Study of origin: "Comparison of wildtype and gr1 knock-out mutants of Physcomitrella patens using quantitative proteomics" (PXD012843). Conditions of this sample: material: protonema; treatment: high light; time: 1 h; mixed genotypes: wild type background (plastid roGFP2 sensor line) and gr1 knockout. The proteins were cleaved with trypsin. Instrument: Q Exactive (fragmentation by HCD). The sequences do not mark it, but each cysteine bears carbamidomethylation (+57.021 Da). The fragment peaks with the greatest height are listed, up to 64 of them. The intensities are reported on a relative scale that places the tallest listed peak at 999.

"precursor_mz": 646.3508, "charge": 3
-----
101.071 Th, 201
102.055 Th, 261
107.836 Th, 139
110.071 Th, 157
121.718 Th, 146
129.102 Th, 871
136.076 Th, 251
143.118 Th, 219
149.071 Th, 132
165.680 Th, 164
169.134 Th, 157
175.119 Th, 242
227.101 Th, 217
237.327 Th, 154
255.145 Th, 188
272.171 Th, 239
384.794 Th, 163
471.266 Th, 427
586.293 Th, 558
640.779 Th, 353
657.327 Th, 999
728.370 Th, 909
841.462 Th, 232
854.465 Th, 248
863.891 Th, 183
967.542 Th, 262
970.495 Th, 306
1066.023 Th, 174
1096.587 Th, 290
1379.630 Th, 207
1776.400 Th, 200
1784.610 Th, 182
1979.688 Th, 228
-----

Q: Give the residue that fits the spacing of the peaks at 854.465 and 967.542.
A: The spacing of 113.077 matches leucine or isoleucine (L/I), whose residue mass is 113.084.

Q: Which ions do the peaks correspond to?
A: 175.119 y1; 272.171 y2; 471.266 y4; 586.293 y5; 657.327 y6; 728.370 y7; 841.462 y8; 970.495 y9; 854.465 b8; 967.542 b9; 1096.587 b10; 255.145 y2-NH3; 227.101 PE internal; 101.071 Imm-Q; 102.055 Imm-E

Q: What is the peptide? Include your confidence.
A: {"LKPEEVASLELAADQAPR": "98%"}